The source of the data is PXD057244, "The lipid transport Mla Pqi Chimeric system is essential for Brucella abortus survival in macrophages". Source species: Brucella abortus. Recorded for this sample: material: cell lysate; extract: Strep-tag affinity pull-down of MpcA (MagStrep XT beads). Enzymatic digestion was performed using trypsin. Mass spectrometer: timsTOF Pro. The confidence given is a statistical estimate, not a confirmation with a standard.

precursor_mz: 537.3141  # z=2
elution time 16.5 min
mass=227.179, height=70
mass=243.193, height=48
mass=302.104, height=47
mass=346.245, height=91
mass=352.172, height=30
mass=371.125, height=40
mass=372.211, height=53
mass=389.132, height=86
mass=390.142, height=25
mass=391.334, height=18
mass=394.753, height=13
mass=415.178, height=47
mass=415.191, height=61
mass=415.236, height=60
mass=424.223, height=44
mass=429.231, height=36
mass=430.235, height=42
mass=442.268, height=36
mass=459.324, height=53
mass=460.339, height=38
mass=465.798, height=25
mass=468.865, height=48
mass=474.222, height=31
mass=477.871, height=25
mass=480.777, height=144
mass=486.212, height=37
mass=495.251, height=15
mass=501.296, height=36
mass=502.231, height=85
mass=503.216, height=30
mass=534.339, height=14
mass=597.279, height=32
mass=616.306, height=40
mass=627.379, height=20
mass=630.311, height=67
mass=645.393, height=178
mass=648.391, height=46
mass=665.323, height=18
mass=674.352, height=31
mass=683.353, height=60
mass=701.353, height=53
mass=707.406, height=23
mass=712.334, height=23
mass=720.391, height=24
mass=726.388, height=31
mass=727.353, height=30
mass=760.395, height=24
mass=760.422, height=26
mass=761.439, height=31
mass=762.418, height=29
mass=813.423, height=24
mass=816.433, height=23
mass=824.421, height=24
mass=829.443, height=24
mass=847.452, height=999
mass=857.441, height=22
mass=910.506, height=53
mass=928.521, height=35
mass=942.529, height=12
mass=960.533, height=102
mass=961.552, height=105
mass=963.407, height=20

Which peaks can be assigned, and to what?
346.245 -> y3, 459.324 -> y4, 645.393 -> y6, 760.422 -> y7, 847.452 -> y8, 424.223 -> y8^2+, 960.533 -> y9, 480.777 -> y9^2+, 227.179 -> b2, 429.231 -> b4, 627.379 -> y6-H2O, 829.443 -> y8-H2O, 942.529 -> y9-H2O, 597.279 -> b6-H2O, 389.132 -> int SDGE, 442.268 -> int ELKA

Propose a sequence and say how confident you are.
ILSDGELKAK
How sure: firm, 99%

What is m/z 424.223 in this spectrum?
The ion y8^2+ accounts for m/z 424.223: the last 8 residues (SDGELKAK), charge 2+.

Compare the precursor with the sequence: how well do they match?
We calculate m/z 537.3137, so the error is +0.8 ppm.